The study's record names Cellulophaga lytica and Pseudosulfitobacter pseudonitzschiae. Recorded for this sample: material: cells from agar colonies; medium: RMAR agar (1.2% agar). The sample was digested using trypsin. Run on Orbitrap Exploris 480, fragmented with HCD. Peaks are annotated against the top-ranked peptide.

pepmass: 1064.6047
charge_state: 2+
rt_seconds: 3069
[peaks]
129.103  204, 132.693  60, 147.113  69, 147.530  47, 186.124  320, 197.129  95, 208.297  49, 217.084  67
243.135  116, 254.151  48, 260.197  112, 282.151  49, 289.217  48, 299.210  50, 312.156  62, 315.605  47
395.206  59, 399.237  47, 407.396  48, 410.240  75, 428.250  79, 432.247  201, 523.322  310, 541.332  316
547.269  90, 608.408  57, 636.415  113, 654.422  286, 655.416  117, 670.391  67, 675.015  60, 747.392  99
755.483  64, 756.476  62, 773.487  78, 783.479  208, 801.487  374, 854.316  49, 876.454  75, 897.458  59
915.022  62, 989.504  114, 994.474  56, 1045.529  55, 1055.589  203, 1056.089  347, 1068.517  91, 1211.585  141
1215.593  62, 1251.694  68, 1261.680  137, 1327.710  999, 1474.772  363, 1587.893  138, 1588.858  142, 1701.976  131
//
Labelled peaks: 147.113 (y1) | 260.197 (y2) | 432.247 (y4) | 547.269 (y5) | 747.392 (y7) | 989.504 (y9) | 1327.710 (y12) | 1474.772 (y13) | 1587.893 (y14) | 915.022 (y16^2) | 243.135 (b2) | 428.250 (b4) | 541.332 (b5) | 654.422 (b6) | 801.487 (b7) | 129.103 (y1-H2O) | 410.240 (b4-H2O) | 523.322 (b5-H2O) | 636.415 (b6-H2O) | 783.479 (b7-H2O) | 773.487 (a7) | 1055.589 (prec-H2O^2) | 1056.089 (prec-NH3^2) | 186.124 (internal GK) | 217.084 (internal ES) | 299.210 (internal LGK)
Peptide: ELGKLLFPQILESIDGDIK 99%
Chemical formula: C98H162N22O30
Calculated mass: 2127.1827 Da
Error: +5.7 ppm
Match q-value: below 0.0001
Taxon: Cellulophaga lytica
Observed mass: 2127.195 Da
Order not fixed by the main ion series: E1-L2, P8-I10, L11-E12, S13-I14, G16-D17